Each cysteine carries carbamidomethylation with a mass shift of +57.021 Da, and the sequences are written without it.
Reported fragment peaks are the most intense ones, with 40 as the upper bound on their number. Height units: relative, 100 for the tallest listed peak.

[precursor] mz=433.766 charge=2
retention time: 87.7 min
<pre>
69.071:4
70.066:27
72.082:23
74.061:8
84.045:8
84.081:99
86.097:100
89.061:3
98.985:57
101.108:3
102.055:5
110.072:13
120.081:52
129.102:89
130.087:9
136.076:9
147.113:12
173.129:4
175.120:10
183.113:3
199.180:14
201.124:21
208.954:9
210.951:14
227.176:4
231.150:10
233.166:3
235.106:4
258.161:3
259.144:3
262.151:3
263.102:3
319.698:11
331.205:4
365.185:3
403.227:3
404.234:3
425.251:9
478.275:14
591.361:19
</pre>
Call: KFIFGVR 98%
Molecular formula: C43H67N11O8
Calculated mass: 865.5174 Da
Share of listed intensity explained: 49%
Backbone bonds with an ion: 4 of 6
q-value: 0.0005
Taxon: Helicobacter pylori
Measured neutral mass: 865.517 Da
Peaks accounted for:
<pre>
69.071:4 [?]
70.066:27 [?]
72.082:23 [immonium V]
74.061:8 [?]
84.045:8 [?]
84.081:99 [immonium K-NH3]
86.097:100 [immonium L/I]
89.061:3 [?]
98.985:57 [?]
101.108:3 [a1]
102.055:5 [?]
110.072:13 [?]
120.081:52 [immonium F]
129.102:89 [?]
130.087:9 [?]
136.076:9 [?]
147.113:12 [?]
173.129:4 [?]
175.120:10 [y1]
183.113:3 [?]
199.180:14 [?]
201.124:21 [?]
208.954:9 [?]
210.951:14 [?]
227.176:4 [?]
231.150:10 [?]
233.166:3 [?]
235.106:4 [?]
258.161:3 [b2-H2O]
259.144:3 [b2-NH3]
262.151:3 [?]
263.102:3 [?]
319.698:11 [?]
331.205:4 [y3]
365.185:3 [?]
403.227:3 [?]
404.234:3 [?]
425.251:9 [prec-NH3 2+]
478.275:14 [y4]
591.361:19 [y5]
</pre>

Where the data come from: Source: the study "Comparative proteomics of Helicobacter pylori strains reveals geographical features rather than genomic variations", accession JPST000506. Sample details: organism: Helicobacter pylori. Proteolysis was carried out with trypsin.